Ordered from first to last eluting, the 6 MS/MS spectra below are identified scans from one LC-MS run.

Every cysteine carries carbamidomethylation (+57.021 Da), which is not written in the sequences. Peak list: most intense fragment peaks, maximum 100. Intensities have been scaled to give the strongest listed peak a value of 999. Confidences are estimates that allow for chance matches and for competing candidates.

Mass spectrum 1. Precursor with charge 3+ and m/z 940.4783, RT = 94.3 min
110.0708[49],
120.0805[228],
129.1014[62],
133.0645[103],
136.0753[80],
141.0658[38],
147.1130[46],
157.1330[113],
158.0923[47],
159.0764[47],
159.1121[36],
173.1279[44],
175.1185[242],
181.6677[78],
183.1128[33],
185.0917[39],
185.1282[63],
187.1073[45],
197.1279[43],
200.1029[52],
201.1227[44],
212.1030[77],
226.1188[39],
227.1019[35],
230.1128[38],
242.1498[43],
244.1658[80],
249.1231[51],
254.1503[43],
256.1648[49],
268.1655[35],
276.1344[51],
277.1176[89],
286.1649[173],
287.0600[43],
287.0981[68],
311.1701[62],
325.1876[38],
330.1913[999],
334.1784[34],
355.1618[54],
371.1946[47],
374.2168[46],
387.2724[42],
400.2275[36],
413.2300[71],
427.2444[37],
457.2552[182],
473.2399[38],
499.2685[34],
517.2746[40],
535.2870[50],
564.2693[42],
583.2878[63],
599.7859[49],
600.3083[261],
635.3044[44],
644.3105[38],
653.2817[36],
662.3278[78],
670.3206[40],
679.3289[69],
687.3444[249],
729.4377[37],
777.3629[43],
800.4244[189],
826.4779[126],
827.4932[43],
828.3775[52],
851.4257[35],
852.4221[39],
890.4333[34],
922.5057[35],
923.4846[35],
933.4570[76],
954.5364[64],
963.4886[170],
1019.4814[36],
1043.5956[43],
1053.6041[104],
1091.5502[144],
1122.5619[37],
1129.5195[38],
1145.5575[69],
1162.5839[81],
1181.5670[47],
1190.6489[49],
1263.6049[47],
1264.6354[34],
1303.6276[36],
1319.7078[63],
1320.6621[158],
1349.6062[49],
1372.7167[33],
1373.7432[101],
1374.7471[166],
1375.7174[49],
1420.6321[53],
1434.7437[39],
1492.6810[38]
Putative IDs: {"AIADSGNSVTQTAAVIGTAQYLSPEQAR": "90%"}
Formula: C119H195N35O44
Precursor mass error: +1.2 ppm
Bonds covered: 13 of 27
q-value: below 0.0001
Source protein: Serine/threonine-protein kinase PknB (pknB, P9WI81)
Protein positions: 162-189
Stretches of unproven order: A1-I2, S5-T12, A13-I16, G17-T18, P24-E25, Q26-A27
Peak labels:
136.0753: immonium Y
157.1330: a2
158.0923: y1-NH3
175.1185: y1
185.1282: b2
212.1030: internal GTA-H2O
230.1128: internal GTA
242.1498: internal AAV
256.1648: b3
355.1618: internal PEQ
371.1946: b4
374.2168: y3
473.2399: y8-H2O²⁺
583.2878: y5-NH3
600.3083: y5
670.3206: y6-NH3
687.3444: y6
800.4244: y7
963.4886: y8
1091.5502: y9
1145.5575: b12
1162.5839: y10
1303.6276: y12-NH3
1320.6621: y12

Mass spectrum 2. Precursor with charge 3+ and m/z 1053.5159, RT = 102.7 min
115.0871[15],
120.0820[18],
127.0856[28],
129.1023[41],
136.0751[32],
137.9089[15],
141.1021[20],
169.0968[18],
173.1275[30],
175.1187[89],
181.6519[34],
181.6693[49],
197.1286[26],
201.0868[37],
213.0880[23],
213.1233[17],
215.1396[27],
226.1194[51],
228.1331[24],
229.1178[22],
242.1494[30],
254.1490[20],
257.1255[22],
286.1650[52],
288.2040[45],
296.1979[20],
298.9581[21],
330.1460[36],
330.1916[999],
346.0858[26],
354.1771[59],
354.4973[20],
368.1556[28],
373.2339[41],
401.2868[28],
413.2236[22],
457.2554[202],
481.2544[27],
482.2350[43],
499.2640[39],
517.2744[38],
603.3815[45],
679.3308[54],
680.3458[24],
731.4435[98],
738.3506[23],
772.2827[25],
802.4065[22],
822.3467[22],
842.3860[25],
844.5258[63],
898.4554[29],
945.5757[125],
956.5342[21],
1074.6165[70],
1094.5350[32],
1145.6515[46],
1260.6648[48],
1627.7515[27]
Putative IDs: {"AETPQQQQLSLLDDDDTDAETIQTTILR": "90%"}
Formula: C131H216N36O54
Precursor mass error: -0.1 ppm
Bonds covered: 10 of 27
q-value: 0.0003
Source protein: DNA polymerase I (polA, P9WNU5)
Protein positions: 450-477
Stretches of unproven order: A1-E2, T3-D18
Peak labels:
175.1187: y1
201.0868: b2
288.2040: y2
346.0858: internal DDD
354.1771: internal PQQ
401.2868: y3
482.2350: internal PQQQ
603.3815: y5
731.4435: y6
844.5258: y7
945.5757: y8
1074.6165: y9
1145.6515: y10

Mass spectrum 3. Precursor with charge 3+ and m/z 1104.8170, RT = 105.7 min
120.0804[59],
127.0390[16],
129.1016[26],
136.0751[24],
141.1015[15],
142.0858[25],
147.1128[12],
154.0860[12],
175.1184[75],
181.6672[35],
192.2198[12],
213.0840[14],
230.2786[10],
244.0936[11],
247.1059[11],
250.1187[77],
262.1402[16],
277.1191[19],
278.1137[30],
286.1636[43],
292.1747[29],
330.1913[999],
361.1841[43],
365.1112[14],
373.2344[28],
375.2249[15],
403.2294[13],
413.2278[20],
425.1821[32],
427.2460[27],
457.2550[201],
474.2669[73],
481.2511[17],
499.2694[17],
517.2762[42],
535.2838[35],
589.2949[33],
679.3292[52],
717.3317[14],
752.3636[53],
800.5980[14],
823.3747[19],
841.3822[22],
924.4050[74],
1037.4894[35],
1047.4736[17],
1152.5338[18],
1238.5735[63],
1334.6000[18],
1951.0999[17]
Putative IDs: {"NYFEAGADAVETNTFGCNLSNLGDYDIADR": "90%"}
Formula: C141H206N38O53S
Precursor mass error: -0.6 ppm
Bonds covered: 10 of 29
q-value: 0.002
Source protein: Methionine synthase (metH, O33259)
Protein positions: 66-95
Stretches of unproven order: N1-Y2, E4-L19, S20-N21, G23-D24, A28-D29
Peak labels:
120.0804: immonium F
136.0751: immonium Y
175.1184: y1
244.0936: internal GAD
250.1187: a2
278.1137: b2
361.1841: y3
425.1821: b3
474.2669: y4
589.2949: y5
752.3636: y6
924.4050: y8
1037.4894: y9
1238.5735: y11

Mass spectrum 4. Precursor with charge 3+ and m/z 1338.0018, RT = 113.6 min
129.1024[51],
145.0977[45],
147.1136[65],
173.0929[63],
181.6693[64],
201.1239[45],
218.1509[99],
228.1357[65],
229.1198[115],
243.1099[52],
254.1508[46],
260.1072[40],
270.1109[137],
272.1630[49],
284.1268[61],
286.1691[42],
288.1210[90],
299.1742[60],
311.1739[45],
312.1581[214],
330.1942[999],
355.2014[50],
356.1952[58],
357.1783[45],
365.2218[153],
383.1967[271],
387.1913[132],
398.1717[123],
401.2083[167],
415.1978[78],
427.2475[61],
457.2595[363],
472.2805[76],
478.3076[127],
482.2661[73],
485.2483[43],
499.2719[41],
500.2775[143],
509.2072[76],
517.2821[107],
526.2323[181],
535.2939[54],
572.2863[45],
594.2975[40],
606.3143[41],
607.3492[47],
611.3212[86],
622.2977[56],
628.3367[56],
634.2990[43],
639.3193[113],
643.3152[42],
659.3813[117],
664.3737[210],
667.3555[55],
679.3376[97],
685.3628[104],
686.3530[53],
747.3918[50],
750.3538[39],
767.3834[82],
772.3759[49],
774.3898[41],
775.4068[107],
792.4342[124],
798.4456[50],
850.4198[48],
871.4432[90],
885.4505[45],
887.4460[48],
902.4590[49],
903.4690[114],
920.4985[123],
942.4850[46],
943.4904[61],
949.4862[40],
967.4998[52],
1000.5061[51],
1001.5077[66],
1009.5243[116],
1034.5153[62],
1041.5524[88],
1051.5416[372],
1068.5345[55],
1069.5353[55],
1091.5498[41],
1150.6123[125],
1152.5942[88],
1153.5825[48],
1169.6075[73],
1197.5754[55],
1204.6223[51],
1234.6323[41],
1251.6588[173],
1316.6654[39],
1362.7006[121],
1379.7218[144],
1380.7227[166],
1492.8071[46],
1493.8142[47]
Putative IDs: {"LDTAVQGIEGTYIHAVYYPGENQIQTVMQQGELFAK": "99%"}
Formula: C180H275N45O57S
Precursor mass error: +2.8 ppm
Bonds covered: 20 of 35
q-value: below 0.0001
Source protein: Conserved protein TB18.5 (TB18.5, L7N657)
Protein positions: 68-103
Stretches of unproven order: L1-D2, T3-A4, E9-Y18, P19-Q23
Peak labels:
129.1024: y1-H2O
147.1136: y1
201.1239: a2
218.1509: y2
229.1198: b2
254.1508: internal TAV-H2O
270.1109: internal DTA-H2O
272.1630: internal TAV
284.1268: internal PGE
288.1210: internal DTA
299.1742: internal AVQ
312.1581: b3-H2O
356.1952: internal NQI
357.1783: internal GIEG
365.2218: y3
383.1967: b4-H2O
387.1913: internal DTAV
398.1717: internal PGEN
401.2083: b4
472.2805: a5
478.3076: y4
482.2661: b5-H2O
500.2775: b5
526.2323: internal PGENQ
607.3492: y5
611.3212: b6-NH3
628.3367: b6
639.3193: internal PGENQI
664.3737: y6
667.3555: b7-H2O
685.3628: b7
775.4068: y7-NH3
792.4342: y7
798.4456: b8
903.4690: y8-NH3
920.4985: y8
967.4998: b10-NH3
1000.5061: y18-H2O²⁺
1009.5243: y18²⁺
1034.5153: y9-NH3
1051.5416: y9
1068.5345: b11-NH3
1069.5353: b11-NH3 13C
1150.6123: y10
1234.6323: y11-NH3
1251.6588: y11
1362.7006: y12-NH3
1379.7218: y12
1380.7227: y12 13C
1492.8071: y13
1493.8142: y13 13C

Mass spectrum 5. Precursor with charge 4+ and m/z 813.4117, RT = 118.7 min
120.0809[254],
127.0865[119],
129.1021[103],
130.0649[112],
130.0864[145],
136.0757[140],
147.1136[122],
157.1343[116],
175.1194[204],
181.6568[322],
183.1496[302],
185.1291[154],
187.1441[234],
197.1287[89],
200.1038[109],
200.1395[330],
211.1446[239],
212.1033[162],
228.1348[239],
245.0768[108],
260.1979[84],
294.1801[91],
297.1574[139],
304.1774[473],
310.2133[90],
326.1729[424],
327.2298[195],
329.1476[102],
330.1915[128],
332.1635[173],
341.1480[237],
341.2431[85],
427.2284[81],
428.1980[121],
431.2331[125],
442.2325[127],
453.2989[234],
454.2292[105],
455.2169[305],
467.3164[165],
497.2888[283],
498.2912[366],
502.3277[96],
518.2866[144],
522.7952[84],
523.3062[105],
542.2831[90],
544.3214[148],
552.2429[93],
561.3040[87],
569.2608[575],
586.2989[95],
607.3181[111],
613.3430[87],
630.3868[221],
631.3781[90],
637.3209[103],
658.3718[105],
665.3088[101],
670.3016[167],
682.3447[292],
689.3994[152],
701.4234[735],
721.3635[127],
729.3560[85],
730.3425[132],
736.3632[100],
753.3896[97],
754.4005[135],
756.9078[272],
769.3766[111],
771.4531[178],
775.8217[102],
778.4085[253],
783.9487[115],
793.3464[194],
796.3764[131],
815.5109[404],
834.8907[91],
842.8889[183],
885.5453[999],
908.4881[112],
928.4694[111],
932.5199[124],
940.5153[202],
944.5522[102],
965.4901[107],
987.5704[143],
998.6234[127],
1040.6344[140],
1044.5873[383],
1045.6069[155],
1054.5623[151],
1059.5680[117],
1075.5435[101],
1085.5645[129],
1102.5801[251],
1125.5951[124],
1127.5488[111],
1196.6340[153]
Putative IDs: {"GGNPLFQSHMWDGSAVPIDENLAIAQELLK": "90%"}
Formula: C145H224N38O45S
Precursor mass error: +1.5 ppm
Bonds covered: 11 of 29
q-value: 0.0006
Source protein: Fructose-bisphosphate aldolase (fba, P9WQA3)
Protein positions: 120-149
Stretches of unproven order: G1-F6, Q7-A15, P17-N21, A23-I24
Peak labels:
120.0809: immonium F
129.1021: y1-H2O
130.0864: y1-NH3
147.1136: y1
187.1441: y3²⁺
260.1979: y2
310.2133: internal VPI
326.1729: internal PID
329.1476: internal AQE
442.2325: internal IAQE
455.2169: internal PIDE
502.3277: y4
569.2608: b6-NH3
586.2989: b6
630.3868: y5
682.3447: internal PIDENL
701.4234: y6
783.9487: y14²⁺
793.3464: b15²⁺
842.8889: b16²⁺
885.5453: y8
932.5199: y18-NH3²⁺
998.6234: y9

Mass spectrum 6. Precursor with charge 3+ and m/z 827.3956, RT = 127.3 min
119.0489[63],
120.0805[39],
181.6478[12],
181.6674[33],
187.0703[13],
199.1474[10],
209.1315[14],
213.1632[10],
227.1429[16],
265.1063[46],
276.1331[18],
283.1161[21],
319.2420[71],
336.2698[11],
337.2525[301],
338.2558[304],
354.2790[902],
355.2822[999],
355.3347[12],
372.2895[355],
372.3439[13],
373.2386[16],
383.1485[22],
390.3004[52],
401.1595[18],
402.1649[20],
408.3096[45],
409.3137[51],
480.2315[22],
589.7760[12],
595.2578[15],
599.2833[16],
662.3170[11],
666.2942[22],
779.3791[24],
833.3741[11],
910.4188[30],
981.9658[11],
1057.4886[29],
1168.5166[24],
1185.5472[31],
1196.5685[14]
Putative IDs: {"QFGESISTFQAVQFMLADMAMK": "90%"}
Formula: C110H170N26O33S3
Precursor mass error: +2.6 ppm
Bonds covered: 10 of 21
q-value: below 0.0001
Source protein: Probable acyl-CoA dehydrogenase FadE25 (fadE25, P9WQG1)
Protein positions: 279-300
Stretches of unproven order: Q1-F2, G3-I6, S7-A11, M19-K22
Peak labels:
120.0805: immonium F
276.1331: b2
480.2315: y4
595.2578: y5
662.3170: b6
666.2942: y6
779.3791: y7
833.3741: b8-NH3
910.4188: y8
1057.4886: y9
1168.5166: y10-NH3
1185.5472: y10
1196.5685: b11

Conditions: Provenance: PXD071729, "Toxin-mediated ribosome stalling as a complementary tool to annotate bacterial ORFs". The sample comes from Mycobacterium tuberculosis H37Rv. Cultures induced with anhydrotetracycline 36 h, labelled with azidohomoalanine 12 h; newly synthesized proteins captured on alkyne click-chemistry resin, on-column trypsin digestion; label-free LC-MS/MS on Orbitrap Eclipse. The protease here was trypsin. The peptides were measured on Orbitrap Eclipse.